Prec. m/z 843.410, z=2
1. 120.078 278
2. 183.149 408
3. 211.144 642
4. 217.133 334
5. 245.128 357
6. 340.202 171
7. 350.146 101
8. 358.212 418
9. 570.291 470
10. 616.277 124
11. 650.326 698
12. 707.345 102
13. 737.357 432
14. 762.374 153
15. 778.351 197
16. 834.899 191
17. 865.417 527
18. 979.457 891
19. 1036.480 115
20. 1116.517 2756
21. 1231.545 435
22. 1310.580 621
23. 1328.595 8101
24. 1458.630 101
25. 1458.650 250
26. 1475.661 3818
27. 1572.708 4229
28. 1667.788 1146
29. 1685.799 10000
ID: IPFPDHNQSPRNTY - 99%
Formula: C75H108N22O23
Theoretical neutral mass: 1684.7958 Da
Bond coverage: 9 of 13
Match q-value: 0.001
Source protein: DNA-directed RNA polymerase II subunit RPB2 (POLR2B, P30876)
Residues the ladder does not order: P10-Y14
Fragment matches: y5 = 650.326, y6 = 737.357, y7 = 865.417, y8 = 979.457, y9 = 1116.517, y10 = 1231.545, y10(2+) = 616.277, y11 = 1328.595, y12 = 1475.661, y13 = 1572.708, b2 = 211.144, b3 = 358.212, b5 = 570.291, b6 = 707.345, b9 = 1036.480, y11-18 = 1310.580, y12-17 = 1458.630, y13-17(2+) = 778.351, b3-18 = 340.202, a2 = 183.149, p = 1685.799, int PF-28 = 217.133, int PF = 245.128, int PDH = 350.146, immonium F = 120.078

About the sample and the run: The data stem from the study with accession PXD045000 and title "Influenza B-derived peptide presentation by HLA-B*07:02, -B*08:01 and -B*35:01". The sample is from Homo sapiens. The peptides were analyzed without enzymatic digestion. Spectrometer: Q Exactive.